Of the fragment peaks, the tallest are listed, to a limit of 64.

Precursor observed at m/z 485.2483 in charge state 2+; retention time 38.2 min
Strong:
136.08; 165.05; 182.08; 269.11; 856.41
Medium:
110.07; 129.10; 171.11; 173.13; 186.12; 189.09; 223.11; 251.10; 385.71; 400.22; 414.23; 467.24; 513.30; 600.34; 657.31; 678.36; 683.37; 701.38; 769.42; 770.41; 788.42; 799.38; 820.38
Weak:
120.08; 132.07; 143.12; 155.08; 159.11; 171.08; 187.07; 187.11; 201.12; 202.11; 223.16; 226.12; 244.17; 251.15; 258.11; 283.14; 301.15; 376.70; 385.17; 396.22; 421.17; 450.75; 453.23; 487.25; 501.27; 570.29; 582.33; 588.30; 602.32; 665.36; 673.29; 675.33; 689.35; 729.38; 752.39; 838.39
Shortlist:
  IGKDVSTSY, secure, 99%
Elemental formula: C42H68N10O16
Precursor mass error: +0.6 ppm
Intensity explained: 60%
Bond coverage: 7 of 8
Measured neutral mass: 968.482 Da
Residues the ladder does not order: K3-D4
Ions assigned: 182.08 y(1) | 269.11 y(2) | 799.38 y(7) | 856.41 y(8) | 171.11 b(2) | 414.23 b(4) | 513.30 b(5) | 600.34 b(6) | 701.38 b(7) | 788.42 b(8) | 251.10 y(2)-H2O | 838.39 y(8)-H2O | 396.22 b(4)-H2O | 582.33 b(6)-H2O | 683.37 b(7)-H2O | 770.41 b(8)-H2O | 385.71 b(8)-H2O^2+ | 143.12 a(2) | 159.11 VS-CO internal | 171.08 ST-H2O internal | 186.12 GK internal | 187.11 VS internal | 189.09 ST internal | 301.15 GKD internal | 400.22 GKDV internal | 136.08 imm. Y

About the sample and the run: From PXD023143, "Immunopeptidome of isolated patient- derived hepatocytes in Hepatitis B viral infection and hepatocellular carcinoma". Species: Homo sapiens. Sample details: extract: HLA-I bound peptides (immunoprecipitation). Prep note: protease digestion skipped. The instrument was Orbitrap Fusion Lumos, and the fragmentation method was HCD.